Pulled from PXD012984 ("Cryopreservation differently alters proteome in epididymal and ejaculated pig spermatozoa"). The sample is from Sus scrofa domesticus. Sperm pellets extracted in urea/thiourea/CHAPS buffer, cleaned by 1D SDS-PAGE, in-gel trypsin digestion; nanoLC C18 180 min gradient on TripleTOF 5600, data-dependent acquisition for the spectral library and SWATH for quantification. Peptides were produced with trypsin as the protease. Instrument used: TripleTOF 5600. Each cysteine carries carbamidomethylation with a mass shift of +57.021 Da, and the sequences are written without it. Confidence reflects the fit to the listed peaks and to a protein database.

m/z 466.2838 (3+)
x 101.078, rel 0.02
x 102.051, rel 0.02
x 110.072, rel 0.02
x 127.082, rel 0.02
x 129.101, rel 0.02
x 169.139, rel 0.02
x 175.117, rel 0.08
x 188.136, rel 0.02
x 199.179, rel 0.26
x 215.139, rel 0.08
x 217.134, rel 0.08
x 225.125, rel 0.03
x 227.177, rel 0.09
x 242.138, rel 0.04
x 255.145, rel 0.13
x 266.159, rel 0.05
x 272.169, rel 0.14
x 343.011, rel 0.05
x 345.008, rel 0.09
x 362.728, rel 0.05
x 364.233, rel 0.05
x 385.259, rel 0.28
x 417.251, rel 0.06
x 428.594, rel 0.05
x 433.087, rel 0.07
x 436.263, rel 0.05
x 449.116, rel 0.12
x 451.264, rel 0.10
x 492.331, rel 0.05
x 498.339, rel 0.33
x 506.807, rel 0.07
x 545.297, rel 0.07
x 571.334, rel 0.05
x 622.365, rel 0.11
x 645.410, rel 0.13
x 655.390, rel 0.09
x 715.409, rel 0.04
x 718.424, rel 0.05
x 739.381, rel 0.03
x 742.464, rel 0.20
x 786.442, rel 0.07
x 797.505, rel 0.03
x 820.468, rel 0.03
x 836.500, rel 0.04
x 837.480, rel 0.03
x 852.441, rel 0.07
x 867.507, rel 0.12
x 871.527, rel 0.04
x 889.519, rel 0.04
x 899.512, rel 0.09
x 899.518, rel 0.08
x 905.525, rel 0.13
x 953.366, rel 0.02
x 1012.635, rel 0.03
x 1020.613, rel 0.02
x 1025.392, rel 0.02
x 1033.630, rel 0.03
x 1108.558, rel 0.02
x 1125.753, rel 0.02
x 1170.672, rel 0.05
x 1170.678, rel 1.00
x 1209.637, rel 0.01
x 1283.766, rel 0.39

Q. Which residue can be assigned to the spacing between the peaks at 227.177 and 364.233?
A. The gap comes to 137.056. The residue that fits is histidine (H), residue mass 137.059.

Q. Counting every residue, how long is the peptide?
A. Residue count: 11.

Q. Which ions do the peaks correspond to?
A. 175.117 [y(1)+] | 272.169 [y(2)+] | 385.259 [y(3)+] | 498.339 [y(4)+] | 645.410 [y(5)+] | 742.464 [y(6)+] | 905.525 [y(7)+] | 1033.630 [y(8)+] | 1170.678 [y(9)+] | 1283.766 [y(10)+] | 428.594 [y(10)+++] | 227.177 [b(2)+] | 364.233 [b(3)+] | 492.331 [b(4)+] | 655.390 [b(5)+] | 899.512 [b(7)+] | 506.807 [b(8)++] | 255.145 [y(2)-NH3+] | 199.179 [a(2)+] | 110.072 [imm H]

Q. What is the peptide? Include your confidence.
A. LLHKYPFILPR
Posterior probability: 0.90